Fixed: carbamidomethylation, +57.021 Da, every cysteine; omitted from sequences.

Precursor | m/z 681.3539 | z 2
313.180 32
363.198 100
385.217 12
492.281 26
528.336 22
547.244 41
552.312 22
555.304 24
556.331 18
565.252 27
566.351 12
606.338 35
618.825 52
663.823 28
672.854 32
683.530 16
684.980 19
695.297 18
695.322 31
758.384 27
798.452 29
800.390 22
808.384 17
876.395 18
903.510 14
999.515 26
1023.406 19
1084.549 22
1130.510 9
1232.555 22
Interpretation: LRDGLIESDTSR
Match confidence: very likely, 90%
Modified residues: none
Chemical formula: C55H96N18O22
Calculated mass: 1360.6947 Da
Mass error: -1.0 ppm
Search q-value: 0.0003
From protein: Putative ABC transport system ATP-binding protein (SAMN05444388_102582, A0A1M5JL61)
Location: 217-228
Species: Flavobacterium johnsoniae
Precursor neutral mass: 1360.693 Da
Residues whose order the peaks leave open: L1-D3, G4-E7, S8-D9, T10-R12
Ion assignments: y3 363.198; b3 385.217; y5-H2O 547.244; y5 565.252; parent-NH3++ 672.854; b9 999.515

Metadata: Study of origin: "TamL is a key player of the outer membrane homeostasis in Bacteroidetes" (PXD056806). The sample originates from Flavobacterium johnsoniae. Experimental condition: medium: CYE medium. The proteins were cleaved with trypsin. MS instrument: timsTOF Pro.